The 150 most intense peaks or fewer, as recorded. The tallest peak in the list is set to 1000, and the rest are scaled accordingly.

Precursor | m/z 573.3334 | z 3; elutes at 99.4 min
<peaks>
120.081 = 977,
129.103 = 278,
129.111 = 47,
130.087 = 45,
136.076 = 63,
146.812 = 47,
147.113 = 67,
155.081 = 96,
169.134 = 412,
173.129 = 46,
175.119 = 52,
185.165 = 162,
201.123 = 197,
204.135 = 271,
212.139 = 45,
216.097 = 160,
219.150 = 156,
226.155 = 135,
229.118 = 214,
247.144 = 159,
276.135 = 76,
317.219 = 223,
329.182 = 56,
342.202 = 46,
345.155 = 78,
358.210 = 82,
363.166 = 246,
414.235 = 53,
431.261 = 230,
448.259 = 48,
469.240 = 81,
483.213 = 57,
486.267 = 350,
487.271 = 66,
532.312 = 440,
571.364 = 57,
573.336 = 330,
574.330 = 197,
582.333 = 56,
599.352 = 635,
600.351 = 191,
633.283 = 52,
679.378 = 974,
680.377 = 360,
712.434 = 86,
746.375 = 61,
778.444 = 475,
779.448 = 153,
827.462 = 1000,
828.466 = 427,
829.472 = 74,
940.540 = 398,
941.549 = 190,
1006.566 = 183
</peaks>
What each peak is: 147.113 y1 +K, 204.135 y2 +G, 317.219 y3 +I, 431.261 y4 +N, 532.312 y5 +T, 679.378 y6 +F, 778.444 y7 +V, 1006.566 y9 +DI, 358.210 b4, 486.267 b5 +Q, 599.352 b6 +I, 712.434 b7 +L, 827.462 b8 +D, 414.235 b8++, 940.540 b9 +I, 129.103 y1-H2O, 130.087 y1-NH3, 469.240 b5-NH3, 573.336 precursor+++, 201.123 LD-CO internal, 216.097 TN internal, 219.150 VF-CO internal, 229.118 LD internal, 247.144 VF internal, 329.182 TNI internal, 342.202 ILD internal, 345.155 FTN-H2O internal, 363.166 FTN internal, 120.081 imm F, 487.271 b5 isotope, 600.351 b6 isotope, 680.377 y6 isotope, 779.448 y7 isotope, 828.466 b8 isotope, 829.472 b8 2nd isotope, 941.549 b9 isotope
Possible identities:
#1 KSAAQILDIVFTNIGK, 0.99
Molecular formula: C78H132N20O23
Calculated monoisotopic mass: 1716.9774 Da
Share of listed intensity explained: 85%
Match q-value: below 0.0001
From protein: DNA-binding protein HU (hup, Q1DCD2)
Residues: 19-34
Residues whose order the peaks leave open: K1-A4

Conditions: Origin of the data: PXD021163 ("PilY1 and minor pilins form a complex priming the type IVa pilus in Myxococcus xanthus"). Source organism: Myxococcus xanthus DK 1622. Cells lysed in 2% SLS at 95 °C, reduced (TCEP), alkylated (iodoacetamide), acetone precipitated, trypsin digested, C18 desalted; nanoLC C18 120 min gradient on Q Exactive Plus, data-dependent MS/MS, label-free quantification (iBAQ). Conditions of this sample: strain: DK1622 derivative. Proteins were subjected to digestion with trypsin.